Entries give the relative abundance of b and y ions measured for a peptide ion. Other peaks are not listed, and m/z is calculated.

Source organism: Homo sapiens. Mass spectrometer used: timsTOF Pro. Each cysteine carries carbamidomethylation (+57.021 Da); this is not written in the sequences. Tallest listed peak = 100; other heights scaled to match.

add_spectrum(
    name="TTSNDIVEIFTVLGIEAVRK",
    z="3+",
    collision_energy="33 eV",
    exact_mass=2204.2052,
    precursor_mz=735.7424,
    mz=[543.338, 602.362, 616.872, 632.289, 737.935, 772.468, 787.469, 844.011, 885.552, 901.525, 958.546, 1002.062, 1052.586, 1085.668],
    intensity=[41, 50, 66, 49, 69, 30, 70, 44, 44, 51, 51, 49, 100, 40],
    annotation=["y10(2+)", "y5", "y11(2+)", "b6", "y13(2+)", "y7", "y14(2+)", "y15(2+)", "y8", "y16(2+)", "y17(2+)", "y18(2+)", "y19(2+)", "y10"]
)

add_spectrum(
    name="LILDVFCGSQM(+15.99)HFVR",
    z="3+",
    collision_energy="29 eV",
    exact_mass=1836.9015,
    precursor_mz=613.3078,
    mz=[227.175, 274.187, 340.259, 417.208, 421.256, 455.286, 460.724, 489.235, 554.355, 558.315, 569.250, 642.784, 692.318, 705.350, 749.832, 806.374, 833.409, 862.916, 920.441, 977.462, 1005.507, 1137.493, 1280.601, 1284.561, 1383.630],
    intensity=[32, 28, 18, 17, 49, 25, 25, 25, 13, 51, 68, 89, 88, 33, 43, 100, 37, 16, 11, 30, 8, 12, 11, 6, 4],
    annotation=["b2", "y2", "b3", "y6(2+)", "y3", "b4", "y7(2+)", "y8(2+)", "b5", "y4", "y9(2+)", "y10(2+)", "y11(2+)", "y5", "y12(2+)", "y13(2+)", "y6", "y14(2+)", "y7", "y8", "b9", "y9", "b11", "y10", "y11"]
)

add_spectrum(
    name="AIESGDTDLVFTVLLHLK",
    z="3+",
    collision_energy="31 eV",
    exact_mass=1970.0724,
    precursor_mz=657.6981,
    mz=[397.256, 401.203, 485.808, 510.340, 573.251, 623.424, 649.398, 699.921, 722.492, 785.946, 823.540, 829.462, 893.983, 902.410, 970.608, 1001.479, 1069.677],
    intensity=[40, 68, 82, 83, 43, 15, 34, 100, 36, 81, 13, 37, 48, 43, 74, 40, 68],
    annotation=["y3", "b4", "y8(2+)", "y4", "b6", "y5", "y11(2+)", "y12(2+)", "y6", "y14(2+)", "y7", "y15(2+)", "y16(2+)", "b9", "y8", "b10", "y9"]
)

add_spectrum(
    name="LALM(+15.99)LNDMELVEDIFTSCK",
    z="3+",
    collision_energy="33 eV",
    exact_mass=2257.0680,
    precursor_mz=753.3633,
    mz=[298.213, 307.143, 394.175, 445.248, 495.223, 500.226, 549.760, 558.332, 606.302, 642.292, 672.375, 736.344, 755.376, 787.402, 870.403, 918.442, 999.445, 1037.481, 1047.485, 1098.514, 1160.569, 1259.637],
    intensity=[61, 59, 40, 56, 69, 82, 72, 53, 100, 52, 38, 74, 58, 47, 73, 68, 89, 28, 37, 64, 36, 39],
    annotation=["b3", "y2", "y3", "b4", "y4", "y8(2+)", "y9(2+)", "b5", "y10(2+)", "y5", "b6", "y12(2+)", "y6", "b7", "y7", "b8", "y8", "y17(2+)", "b9", "y9", "b10", "b11"]
)

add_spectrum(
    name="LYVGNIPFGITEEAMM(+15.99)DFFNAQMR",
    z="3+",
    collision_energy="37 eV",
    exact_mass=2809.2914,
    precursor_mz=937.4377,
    mz=[277.155, 306.159, 433.245, 434.218, 547.287, 619.298, 653.773, 660.372, 766.366, 913.435, 961.514, 1028.462, 1074.598, 1075.971],
    intensity=[87, 44, 37, 69, 100, 61, 54, 18, 69, 49, 26, 55, 51, 60],
    annotation=["b2", "y2", "b4", "y3", "b5", "y5", "y10(2+)", "b6", "y6", "y7", "b9", "y8", "b10", "y18(2+)"]
)

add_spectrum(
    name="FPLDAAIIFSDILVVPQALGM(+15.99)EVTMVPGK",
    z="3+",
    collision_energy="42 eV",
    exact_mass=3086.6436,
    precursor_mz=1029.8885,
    mz=[301.187, 366.210, 400.255, 473.239, 615.314, 624.820, 728.398, 731.412, 737.376, 786.910, 841.482, 1007.490, 1064.511, 1075.582, 1190.609, 1473.744],
    intensity=[78, 36, 100, 29, 63, 39, 32, 15, 72, 25, 12, 62, 55, 41, 14, 17],
    annotation=["y3", "y7(2+)", "y4", "b4", "b6", "y12(2+)", "b7", "y7", "y14(2+)", "y15(2+)", "b8", "y9", "y10", "b10", "b11", "y14"]
)

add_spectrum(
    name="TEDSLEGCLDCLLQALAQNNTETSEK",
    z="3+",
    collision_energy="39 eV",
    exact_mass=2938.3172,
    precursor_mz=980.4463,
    mz=[276.155, 346.124, 363.187, 464.235, 525.739, 546.241, 561.257, 593.278, 617.799, 653.318, 675.283, 694.325, 717.347, 732.305, 773.889, 808.368, 892.335, 922.411, 1005.419, 1024.502, 1050.470, 1120.446, 1121.507, 1234.591, 1280.477, 1297.607, 1393.561],
    intensity=[65, 72, 36, 63, 63, 46, 70, 39, 67, 61, 57, 38, 72, 36, 47, 26, 31, 100, 13, 39, 17, 45, 53, 17, 14, 20, 20],
    annotation=["y2", "b3", "y3", "y4", "y9(2+)", "b5", "y10(2+)", "y5", "y11(2+)", "y12(2+)", "b6", "y6", "y13(2+)", "b7", "y14(2+)", "y7", "b8", "y8", "b9", "y18(2+)", "y9", "b10", "y10", "y11", "b11", "y23(2+)", "b12"]
)

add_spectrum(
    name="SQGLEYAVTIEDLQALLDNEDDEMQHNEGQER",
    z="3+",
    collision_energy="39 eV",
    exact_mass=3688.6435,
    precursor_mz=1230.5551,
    mz=[386.203, 515.246, 678.309, 865.837, 949.463, 1071.953, 1652.731],
    intensity=[87, 29, 91, 43, 100, 62, 22],
    annotation=["b4", "b5", "b6", "y14(2+)", "b9", "y18(2+)", "y28(2+)"]
)